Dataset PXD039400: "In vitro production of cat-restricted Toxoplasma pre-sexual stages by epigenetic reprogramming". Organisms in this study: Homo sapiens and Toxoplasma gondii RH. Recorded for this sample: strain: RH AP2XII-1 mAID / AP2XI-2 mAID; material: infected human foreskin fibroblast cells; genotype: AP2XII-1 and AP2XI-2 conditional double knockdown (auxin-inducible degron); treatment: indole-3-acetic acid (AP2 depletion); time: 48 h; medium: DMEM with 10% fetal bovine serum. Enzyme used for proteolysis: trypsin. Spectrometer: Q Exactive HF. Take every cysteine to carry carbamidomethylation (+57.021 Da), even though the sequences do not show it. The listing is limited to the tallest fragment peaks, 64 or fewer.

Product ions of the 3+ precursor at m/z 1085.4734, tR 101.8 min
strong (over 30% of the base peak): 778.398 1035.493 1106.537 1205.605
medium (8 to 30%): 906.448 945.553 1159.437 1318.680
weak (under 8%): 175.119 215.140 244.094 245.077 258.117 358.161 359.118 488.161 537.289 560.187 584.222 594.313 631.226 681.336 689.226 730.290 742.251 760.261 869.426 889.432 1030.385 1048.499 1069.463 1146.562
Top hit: IEDENEDNAEGEEEDAFLVAEQPSGPQHR
Certainty: 99%
Alternative assignments: n/a
Theoretical neutral mass: 3253.3920 Da
Precursor mass error: +2.0 ppm
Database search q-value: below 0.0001
Neutral mass: 3253.398 Da
Stretches of unproven order: I1-D3, E4-E6, D7-A9, G11-F17, P26-H28
Peak identities: y1 (175.119); a2 (215.140); internal EN (244.094); internal ED (245.077); b3 (358.161); internal DEN (359.118); internal EDEN (488.161); y4 (537.289); b5-NH3 (584.222); y5 (594.313); y6 (681.336); b6 (730.290); y7 (778.398); y8-NH3 (889.432); y8 (906.448); b9 (1030.385); y9 (1035.493); y19++ (1048.499); y10 (1106.537); b10 (1159.437); y11 (1205.605); y12 (1318.680)